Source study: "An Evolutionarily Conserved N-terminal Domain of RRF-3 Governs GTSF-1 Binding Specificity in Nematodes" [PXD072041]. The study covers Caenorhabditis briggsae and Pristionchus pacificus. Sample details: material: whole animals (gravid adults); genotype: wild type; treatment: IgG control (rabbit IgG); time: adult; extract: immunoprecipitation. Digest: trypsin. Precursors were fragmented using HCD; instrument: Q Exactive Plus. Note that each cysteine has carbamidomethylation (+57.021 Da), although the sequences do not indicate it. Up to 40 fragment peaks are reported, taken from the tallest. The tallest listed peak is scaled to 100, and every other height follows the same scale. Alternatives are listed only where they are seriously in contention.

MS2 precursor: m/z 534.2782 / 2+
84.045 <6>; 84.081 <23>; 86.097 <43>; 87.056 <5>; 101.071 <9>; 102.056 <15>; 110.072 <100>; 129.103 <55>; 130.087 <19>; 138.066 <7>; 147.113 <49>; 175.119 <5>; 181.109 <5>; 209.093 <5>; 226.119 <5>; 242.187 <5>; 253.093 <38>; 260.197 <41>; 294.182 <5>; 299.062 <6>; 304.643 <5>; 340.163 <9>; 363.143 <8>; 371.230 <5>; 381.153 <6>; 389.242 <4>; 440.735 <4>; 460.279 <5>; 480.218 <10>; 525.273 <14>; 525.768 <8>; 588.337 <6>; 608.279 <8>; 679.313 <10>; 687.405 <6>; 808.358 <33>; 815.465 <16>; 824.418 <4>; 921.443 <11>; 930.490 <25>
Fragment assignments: 147.113: y(1), 260.197: y(2), 389.242: y(3), 460.279: y(4), 588.337: y(5), 687.405: y(6), 815.465: y(7), 930.490: y(8), 253.093: b(2), 381.153: b(3), 480.218: b(4), 608.279: b(5), 304.643: b(5)^2, 679.313: b(6), 340.163: b(6)^2, 808.358: b(7), 921.443: b(8), 129.103: y(1)-18, 130.087: y(1)-17, 242.187: y(2)-18, 371.230: y(3)-18, 363.143: b(3)-18, 525.273: prec-18^2, 525.768: prec-17^2, 84.045: imm E-18, 84.081: imm K-17, 86.097: imm L/I, 101.071: imm Q, 102.056: imm E, 110.072: imm H
Likeliest peptide: HDQVQAELK (prob. 99%)
Formula: C45H74N14O16 | Calculated mass: 1066.5407 Da | Precursor error: +1.1 ppm | Explained intensity: 92% | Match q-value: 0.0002 | From protein: VWA domain-containing protein (WBGene00117461, A0A2A6CH16) | Measured neutral mass: 1066.542 Da | Order taken from the database: none